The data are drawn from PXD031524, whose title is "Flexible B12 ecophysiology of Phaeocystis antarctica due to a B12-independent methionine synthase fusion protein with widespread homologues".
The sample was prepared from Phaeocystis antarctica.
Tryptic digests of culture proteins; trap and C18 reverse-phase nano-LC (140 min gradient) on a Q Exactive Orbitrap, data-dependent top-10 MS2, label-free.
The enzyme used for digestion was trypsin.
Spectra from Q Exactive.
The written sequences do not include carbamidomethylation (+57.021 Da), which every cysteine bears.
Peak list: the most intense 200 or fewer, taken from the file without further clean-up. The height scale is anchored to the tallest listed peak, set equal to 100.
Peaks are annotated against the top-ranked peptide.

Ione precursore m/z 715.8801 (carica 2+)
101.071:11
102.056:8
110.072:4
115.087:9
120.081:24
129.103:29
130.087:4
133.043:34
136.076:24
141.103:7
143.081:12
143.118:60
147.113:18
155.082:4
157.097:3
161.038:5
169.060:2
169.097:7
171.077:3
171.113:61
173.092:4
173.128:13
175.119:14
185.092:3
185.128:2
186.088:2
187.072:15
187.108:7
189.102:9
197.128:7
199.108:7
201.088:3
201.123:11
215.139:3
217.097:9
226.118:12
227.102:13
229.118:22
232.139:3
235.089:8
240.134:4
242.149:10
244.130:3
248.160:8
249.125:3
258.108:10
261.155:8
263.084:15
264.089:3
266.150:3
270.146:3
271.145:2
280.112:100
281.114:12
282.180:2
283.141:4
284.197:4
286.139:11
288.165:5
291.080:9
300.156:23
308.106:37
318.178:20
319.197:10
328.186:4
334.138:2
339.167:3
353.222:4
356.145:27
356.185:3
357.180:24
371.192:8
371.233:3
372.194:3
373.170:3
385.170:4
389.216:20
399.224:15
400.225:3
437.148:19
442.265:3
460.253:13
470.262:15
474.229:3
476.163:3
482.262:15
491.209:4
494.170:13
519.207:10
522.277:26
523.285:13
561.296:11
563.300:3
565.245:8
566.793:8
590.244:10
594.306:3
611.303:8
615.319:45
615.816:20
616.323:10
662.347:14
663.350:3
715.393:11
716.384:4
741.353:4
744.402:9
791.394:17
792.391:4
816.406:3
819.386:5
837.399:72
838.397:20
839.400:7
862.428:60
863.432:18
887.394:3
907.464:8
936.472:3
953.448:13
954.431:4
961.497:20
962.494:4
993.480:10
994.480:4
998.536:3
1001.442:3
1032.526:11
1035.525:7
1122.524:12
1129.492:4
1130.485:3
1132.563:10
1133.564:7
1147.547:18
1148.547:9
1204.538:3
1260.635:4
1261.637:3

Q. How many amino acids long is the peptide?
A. The peptide has 15 residues.

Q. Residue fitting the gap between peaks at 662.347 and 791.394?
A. Between the peaks lies a gap of 129.047, matching glutamate (E), for which the residue mass is 129.043.

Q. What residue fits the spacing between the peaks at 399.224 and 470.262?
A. The gap equals 71.038 and corresponds to alanine (A), which has a residue mass of 71.037.

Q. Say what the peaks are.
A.
147.11  y1 +K
261.16  y2 +N
318.18  y3 +G
389.22  y4 +A
460.25  y5 +A
561.30  y6 +T
662.35  y7 +T
791.39  y8 +E
862.43  y9 +A
961.50  y10 +V
1032.53  y11 +A
1147.55  y12 +D
1260.64  y13 +L
171.11  b2 +AV
284.20  b3 +L
399.22  b4 +D
470.26  b5 +A
129.10  y1-H2O
130.09  y1-NH3
244.13  y2-NH3
143.12  a2
442.27  a5
242.15  AVA internal
286.14  DAV internal
300.16  LDA internal
328.19  VLD internal
357.18  DAVA internal
371.19  AVAE internal
102.06  immonium E
372.19  AVAE internal 13C
400.23  b4 13C
663.35  y7 13C
792.39  y8 13C
863.43  y9 13C
962.49  y10 13C
1148.55  y12 13C
1261.64  y13 13C

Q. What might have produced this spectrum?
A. AVLDAVAETTAAGNK (prob. 99%)

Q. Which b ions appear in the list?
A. b2, b3, b4 and b5.

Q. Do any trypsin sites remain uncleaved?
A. No site was missed.

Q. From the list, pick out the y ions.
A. y1, y2, y3, y4, y5, y6, y7, y8, y9, y10, y11, y12 and y13.